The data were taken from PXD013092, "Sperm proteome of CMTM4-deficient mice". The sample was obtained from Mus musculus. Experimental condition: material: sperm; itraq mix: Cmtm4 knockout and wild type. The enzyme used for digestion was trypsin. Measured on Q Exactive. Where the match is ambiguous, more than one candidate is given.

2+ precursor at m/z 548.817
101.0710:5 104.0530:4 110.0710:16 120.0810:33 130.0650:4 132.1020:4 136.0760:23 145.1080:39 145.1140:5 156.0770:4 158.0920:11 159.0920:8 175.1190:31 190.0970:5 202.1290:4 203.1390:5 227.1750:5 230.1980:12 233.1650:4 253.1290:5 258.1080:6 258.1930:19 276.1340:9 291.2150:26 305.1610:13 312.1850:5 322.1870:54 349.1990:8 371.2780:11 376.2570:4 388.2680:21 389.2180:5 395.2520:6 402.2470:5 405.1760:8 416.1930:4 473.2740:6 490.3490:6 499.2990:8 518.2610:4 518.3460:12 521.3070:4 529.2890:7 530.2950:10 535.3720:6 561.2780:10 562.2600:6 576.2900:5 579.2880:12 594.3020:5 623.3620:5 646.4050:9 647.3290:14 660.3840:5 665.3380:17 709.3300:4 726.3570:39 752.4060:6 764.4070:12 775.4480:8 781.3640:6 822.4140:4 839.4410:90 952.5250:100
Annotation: y1 175.1190; y2 322.1870; y4 579.2880; y5 726.3570; y6 839.4410; b1 258.1930; b2 371.2780; b3 518.3460; b4 646.4050; b5 775.4480; y1-NH3 158.0920; y2-NH3 305.1610; y4-H2O 561.2780; y4-NH3 562.2600; y5-NH3 709.3300; y6-NH3 822.4140; a1 230.1980; a3 490.3490; int QE 258.1080; int FQ 276.1340; int LFQ 389.2180; int FQE 405.1760; int LFQE 518.2610; imm(Q) 101.0710; imm(F) 120.0810; whole tag 145.1080
Rank 1: (itraq4)-ILFQEFR (confidence 99%)
Modified residues: an iTRAQ 4-plex tag on the N-terminus
Chemical formula: C50[13C]3H81N12[15N]O12
Share of listed intensity explained: 54%
Bond coverage: 6 of 6
Protein match: Myosin-14 (Myh14, Q6URW6)
Position in protein: 740-746
Stretches of unproven order: none